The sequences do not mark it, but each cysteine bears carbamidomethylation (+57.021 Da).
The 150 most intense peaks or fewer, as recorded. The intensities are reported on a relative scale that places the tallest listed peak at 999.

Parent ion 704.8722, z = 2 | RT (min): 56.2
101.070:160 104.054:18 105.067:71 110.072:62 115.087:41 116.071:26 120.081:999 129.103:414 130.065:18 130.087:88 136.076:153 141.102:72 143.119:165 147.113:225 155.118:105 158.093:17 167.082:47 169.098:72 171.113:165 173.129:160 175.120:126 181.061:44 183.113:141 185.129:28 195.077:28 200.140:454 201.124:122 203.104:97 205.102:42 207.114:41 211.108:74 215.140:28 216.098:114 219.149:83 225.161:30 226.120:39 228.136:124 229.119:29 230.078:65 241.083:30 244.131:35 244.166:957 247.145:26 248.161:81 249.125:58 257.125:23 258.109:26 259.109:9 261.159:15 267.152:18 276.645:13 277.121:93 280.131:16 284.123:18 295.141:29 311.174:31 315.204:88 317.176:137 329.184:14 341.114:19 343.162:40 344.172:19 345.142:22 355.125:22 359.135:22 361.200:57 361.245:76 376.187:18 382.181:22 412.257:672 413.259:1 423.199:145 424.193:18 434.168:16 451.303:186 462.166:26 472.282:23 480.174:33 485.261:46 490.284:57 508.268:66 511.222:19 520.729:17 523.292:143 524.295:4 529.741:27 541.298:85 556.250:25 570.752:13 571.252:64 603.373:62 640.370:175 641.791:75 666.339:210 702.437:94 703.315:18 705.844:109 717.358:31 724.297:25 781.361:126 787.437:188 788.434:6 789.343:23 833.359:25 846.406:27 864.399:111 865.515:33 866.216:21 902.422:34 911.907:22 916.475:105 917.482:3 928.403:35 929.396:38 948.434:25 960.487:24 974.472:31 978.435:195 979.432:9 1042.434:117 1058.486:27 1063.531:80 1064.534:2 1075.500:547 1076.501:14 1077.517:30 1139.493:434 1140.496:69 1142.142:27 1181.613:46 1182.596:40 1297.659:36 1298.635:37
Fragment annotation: 200.14 (a2), 129.10 (y1-H2O), 147.11 (y1), 136.08 (immonium Y), 228.14 (b2), 702.44 (y6), 130.09 (y1-NH3), 248.16 (y2), 361.25 (y3), 211.11 (b2-NH3), 603.37 (y5), 490.28 (y4), 1181.61 (y10), 343.16 (b3), 902.42 (b8-NH3), 865.52 (y7), 472.28 (y4-H2O), 789.34 (b7-NH3)
Interpretation: NLDNSYVLELTK, probability 0.90
Formula: C62H101N15O22
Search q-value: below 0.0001
Protein match: Flagellar assembly protein FliH (fliH, A0A0B7GVY6)
Residues: 13-24
Measured neutral mass: 1407.730 Da
Stretches of unproven order: N1-L2, N4-S5
Another precursor seems to contribute: ISQENDKSFFEFVEPAPK (3+), giving 201.12 (b2), 244.17 (y2), 315.20 (y3), 329.18 (b3), 412.26 (y4), 541.30 (y5), 640.37 (y6), 787.44 (y7), 916.48 (y8)

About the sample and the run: Sample conditions: material: cell pellet. Peptides were generated by digestion with trypsin. The mass spectrometer used for acquisition was Q Exactive.